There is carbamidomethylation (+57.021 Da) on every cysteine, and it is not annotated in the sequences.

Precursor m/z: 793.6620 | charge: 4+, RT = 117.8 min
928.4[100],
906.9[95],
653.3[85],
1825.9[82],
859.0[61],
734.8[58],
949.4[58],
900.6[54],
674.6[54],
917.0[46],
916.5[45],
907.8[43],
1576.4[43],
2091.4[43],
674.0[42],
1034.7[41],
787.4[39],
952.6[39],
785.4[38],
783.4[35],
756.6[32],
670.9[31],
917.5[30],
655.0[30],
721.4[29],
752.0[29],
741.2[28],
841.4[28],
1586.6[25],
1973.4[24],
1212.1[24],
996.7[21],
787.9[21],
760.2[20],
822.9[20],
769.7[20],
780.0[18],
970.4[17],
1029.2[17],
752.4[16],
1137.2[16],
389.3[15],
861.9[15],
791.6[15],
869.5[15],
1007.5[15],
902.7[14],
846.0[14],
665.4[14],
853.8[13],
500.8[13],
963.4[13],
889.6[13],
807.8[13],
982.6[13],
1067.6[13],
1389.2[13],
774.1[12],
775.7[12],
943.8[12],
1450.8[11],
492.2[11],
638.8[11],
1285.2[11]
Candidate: VNLKPVVSDEMKDASPDALKDQGMVDLEK, 0.99
Modified residues: none
Chemical formula: C135H227N35O48S2
Theoretical neutral mass: 3170.5839 Da
Share of listed intensity explained: 38%
From protein: Acetyl-CoA acetyltransferase (dnl_51930, A0A975BCR7)
Observed mass: 3170.619 Da
Order taken from the database: V1-K4, P5-V6, V7-D9, E10-K12, A14-S15, P16-D17, L19-K20, V25-D26, L27-K29
Marked peaks: y3 at 389.3, y6 at 734.8, y7 at 791.6, y9 at 1034.7, y11(2+) at 638.8, y12(2+) at 674.0, y14(2+) at 780.0, y16(2+) at 859.0, y17(2+) at 916.5, y23(3+) at 841.4, y25(3+) at 906.9, b9 at 952.6, b15(2+) at 807.8, b17 at 1825.9, b21(3+) at 752.0, b24(2+) at 1285.2, y8-NH3 at 902.7, b19-H2O(2+) at 996.7, b19(3+) or b12(2+) at 670.9, b18(2+) or y26(3+) at 949.4

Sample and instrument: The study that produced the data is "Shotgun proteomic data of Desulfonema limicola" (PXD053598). Organism(s): Desulfonema limicola str. Jadebusen. Peptides were generated by digestion with trypsin. Acquisition instrument: Bruker Daltonics amaZon series. Low-resolution MS/MS; allow 0.5 m/z on fragment masses.